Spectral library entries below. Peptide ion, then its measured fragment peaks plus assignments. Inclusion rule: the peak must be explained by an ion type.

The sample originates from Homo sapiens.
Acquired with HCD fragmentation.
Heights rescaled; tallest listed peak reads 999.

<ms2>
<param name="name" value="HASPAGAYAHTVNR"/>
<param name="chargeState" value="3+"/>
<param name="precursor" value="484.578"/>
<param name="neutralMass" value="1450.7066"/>
<mz>110.07 136.08 175.12 181.11 209.10 226.12 238.12 256.13 272.14 289.16 388.23 489.28 503.24 521.25 574.28 592.29 608.33 626.34 679.36 697.38 755.35 826.39 860.44 931.48 988.51 1059.53</mz>
<intensity>951 589 196 395 999 185 58 52 63 62 230 610 78 122 180 289 80 574 63 508 145 137 215 59 165 145</intensity>
<label>"immonium H" "immonium Y" "y(1)" "a(2)" "b(2)" "int PAG" "int ASP-H2O" "int ASP" "y(2)-NH3" "y(2)" "y(3)" "y(4)" "b(6)-H2O" "b(6)" "b(7)-H2O" "b(7)" "y(5)-H2O" "y(5)" "y(6)-H2O" "y(6)" "b(8)" "b(9)" "y(7)" "y(8)" "y(9)" "y(10)"</label>
</ms2>
Confidence: 99%

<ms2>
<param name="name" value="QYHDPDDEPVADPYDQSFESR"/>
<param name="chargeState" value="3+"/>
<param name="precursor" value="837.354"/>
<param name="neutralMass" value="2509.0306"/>
<mz>169.13 197.13 227.10 261.12 262.15 268.16 383.19 526.20 527.19 538.26 540.21 540.70 544.21 549.21 555.75 564.75 622.27 625.29 753.35 853.31 854.29 868.37 871.32 982.36 983.34 1000.36 1031.43 1128.49 1243.52 1314.55 1365.52</mz>
<intensity>133 68 65 42 127 55 286 68 124 122 139 49 41 355 114 471 46 158 272 51 50 289 59 62 170 519 218 999 284 225 57</intensity>
<label>"int PV-CO" "int PV" "int EP" "y(4)-NH3^2" "y(2)" "int PVA" "int PVAD" "b(4)-H2O" "b(4)-NH3" "y(4)" "b(9)-H2O^2" "b(9)-NH3^2" "b(4)" "b(9)^2" "y(9)-H2O^2" "y(9)^2" "y(10)^2" "y(5)" "y(6)" "b(7)-H2O" "b(7)-NH3" "y(7)" "b(7)" "b(8)-H2O" "b(8)-NH3" "b(8)" "y(8)" "y(9)" "y(10)" "y(11)" "b(12)-NH3"</label>
</ms2>
Confidence: 99%

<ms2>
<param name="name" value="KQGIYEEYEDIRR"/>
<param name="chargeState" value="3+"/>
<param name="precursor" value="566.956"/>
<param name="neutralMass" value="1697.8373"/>
<mz>136.08 175.12 222.66 239.15 240.14 299.17 426.22 444.30 490.75 555.27 559.33 561.28 636.80 693.34 721.85 776.88 777.37 785.88</mz>
<intensity>253 231 272 82 102 57 128 100 112 98 54 196 223 81 999 135 420 529</intensity>
<label>"immonium Y" "y(1)" "y(3)^2" "b(2)-H2O" "b(2)-NH3" "int QGI" "y(6)^2" "y(3)" "y(7)^2" "y(8)^2" "y(4)" "parent-NH3^3" "y(9)^2" "y(10)^2" "y(11)^2" "y(12)-H2O^2" "y(12)-NH3^2" "y(12)^2"</label>
</ms2>
Confidence: 99%

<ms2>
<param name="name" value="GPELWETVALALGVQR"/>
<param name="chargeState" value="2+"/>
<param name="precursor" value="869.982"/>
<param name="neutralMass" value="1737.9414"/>
<mz>155.08 159.09 175.12 284.13 340.19 369.22 397.21 401.21 459.27 555.30 572.36 583.29 643.39 756.48 827.52 926.58 1027.64 1342.76</mz>
<intensity>229 205 257 668 164 182 209 273 399 193 256 226 481 419 999 418 729 692</intensity>
<label>"b(2)" "immonium W" "y(1)" "b(3)" "int PEL" "a(4)" "b(4)" "int ETVA" "y(4)" "a(5)" "y(5)" "b(5)" "y(6)" "y(7)" "y(8)" "y(9)" "y(10)" "y(12)"</label>
</ms2>
Confidence: 99%